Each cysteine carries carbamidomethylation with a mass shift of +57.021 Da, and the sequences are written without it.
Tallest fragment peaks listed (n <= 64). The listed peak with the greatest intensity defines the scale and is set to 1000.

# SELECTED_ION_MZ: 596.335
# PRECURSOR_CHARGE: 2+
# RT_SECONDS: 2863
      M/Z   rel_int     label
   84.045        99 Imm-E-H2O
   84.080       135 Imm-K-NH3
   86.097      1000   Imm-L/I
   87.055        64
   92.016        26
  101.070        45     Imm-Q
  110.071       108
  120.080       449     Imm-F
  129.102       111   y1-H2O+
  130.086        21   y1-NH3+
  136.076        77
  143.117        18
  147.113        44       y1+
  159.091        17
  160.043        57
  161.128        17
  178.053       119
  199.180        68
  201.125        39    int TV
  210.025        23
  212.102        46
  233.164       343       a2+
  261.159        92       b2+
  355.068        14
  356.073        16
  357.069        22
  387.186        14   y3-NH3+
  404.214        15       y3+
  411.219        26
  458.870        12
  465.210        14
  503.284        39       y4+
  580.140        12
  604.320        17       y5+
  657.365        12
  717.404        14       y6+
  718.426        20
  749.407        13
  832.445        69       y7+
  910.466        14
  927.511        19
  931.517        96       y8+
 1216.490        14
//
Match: FIVDLTVQEK
Confidence in the match: very strong
Matched intensity: 76%
Bonds covered: 7 of 9
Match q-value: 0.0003
Taxon: Mus musculus
Neutral mass: 1190.655 Da
Order not fixed by the main ion series: F1-I2, Q8-E9

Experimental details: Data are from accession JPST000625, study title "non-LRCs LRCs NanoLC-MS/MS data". Organism: Mus musculus. Experimental condition: material: neural progenitor cells (CD133+CD24–), lateral ganglionic eminence; genotype: Tet-on H2B-GFP transgenic; treatment: doxycycline pulse at E9.5; time: embryonic day 17.5. The digest was prepared with trypsin. Mass spectrometer used: Q Exactive.